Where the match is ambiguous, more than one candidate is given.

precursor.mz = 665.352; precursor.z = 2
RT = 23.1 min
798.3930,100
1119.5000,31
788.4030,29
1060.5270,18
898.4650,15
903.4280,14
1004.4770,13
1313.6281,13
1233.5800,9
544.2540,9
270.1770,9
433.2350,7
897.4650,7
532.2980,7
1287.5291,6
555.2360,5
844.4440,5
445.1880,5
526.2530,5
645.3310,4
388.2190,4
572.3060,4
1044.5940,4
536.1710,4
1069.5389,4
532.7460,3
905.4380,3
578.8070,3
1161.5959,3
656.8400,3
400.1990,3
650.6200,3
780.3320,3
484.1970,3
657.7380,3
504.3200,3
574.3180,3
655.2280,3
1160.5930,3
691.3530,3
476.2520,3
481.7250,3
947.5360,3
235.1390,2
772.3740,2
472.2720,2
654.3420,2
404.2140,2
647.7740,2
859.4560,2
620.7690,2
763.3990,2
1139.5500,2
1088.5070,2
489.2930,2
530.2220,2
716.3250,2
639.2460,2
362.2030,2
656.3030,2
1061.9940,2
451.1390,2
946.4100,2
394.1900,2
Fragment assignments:
y5	572.3060
y7	798.3930
y8	897.4650
y9	1060.5270
b3	270.1770
b10-NH3	1069.5389
parent-NH3++	656.8400
internal VYV	362.2030
internal PEEQA	555.2360
Top candidate: GIVYVPEEQAPK
Probability: 0.65
Next best: nothing close
Observed mass: 1328.689 Da

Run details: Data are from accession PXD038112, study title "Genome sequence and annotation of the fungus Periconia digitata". Sample: Periconia digitata. Conditions of this sample: strain: Y3 (CNCM I-4278); material: mycelium. For digestion, trypsin was used. These spectra were measured on timsTOF Pro.